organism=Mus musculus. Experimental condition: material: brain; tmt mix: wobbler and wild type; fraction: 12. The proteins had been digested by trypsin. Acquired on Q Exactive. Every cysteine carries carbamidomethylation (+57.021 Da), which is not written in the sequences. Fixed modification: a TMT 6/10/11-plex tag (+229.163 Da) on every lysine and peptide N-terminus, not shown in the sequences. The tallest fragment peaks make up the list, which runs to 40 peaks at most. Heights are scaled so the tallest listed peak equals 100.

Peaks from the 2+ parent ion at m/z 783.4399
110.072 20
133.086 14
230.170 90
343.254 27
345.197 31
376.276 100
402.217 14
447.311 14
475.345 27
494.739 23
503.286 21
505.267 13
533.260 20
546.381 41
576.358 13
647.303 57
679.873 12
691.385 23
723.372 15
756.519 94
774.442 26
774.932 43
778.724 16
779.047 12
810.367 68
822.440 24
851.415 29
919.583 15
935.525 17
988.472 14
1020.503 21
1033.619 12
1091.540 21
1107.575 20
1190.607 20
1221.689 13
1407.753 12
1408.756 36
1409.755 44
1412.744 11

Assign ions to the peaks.
- y1, 376.276
- y5, 756.519
- intact tag, 230.170
- b5, 810.367
- b4, 647.303
- parent-NH3++, 774.932
- y3, 546.381
- b1, 345.197
- y2, 475.345
- parent-H2O++, 774.442
- b7, 1020.503
- b8, 1091.540
- b3, 533.260
- b9, 1190.607
- y6, 919.583
- b2, 402.217
- a3, 505.267
- y9, 1221.689
- y7, 1033.619

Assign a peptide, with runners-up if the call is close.
1. DGMNYPIAVK (99%)
Probably mixed in: FSVCVLGDQQHCDEAK/3 at m/z 784.39, with y2 447.311, y3 576.358, y4 691.385, b4 723.372, b5 822.440, y5 851.415, b6 935.525, y6 988.472, b8 1107.575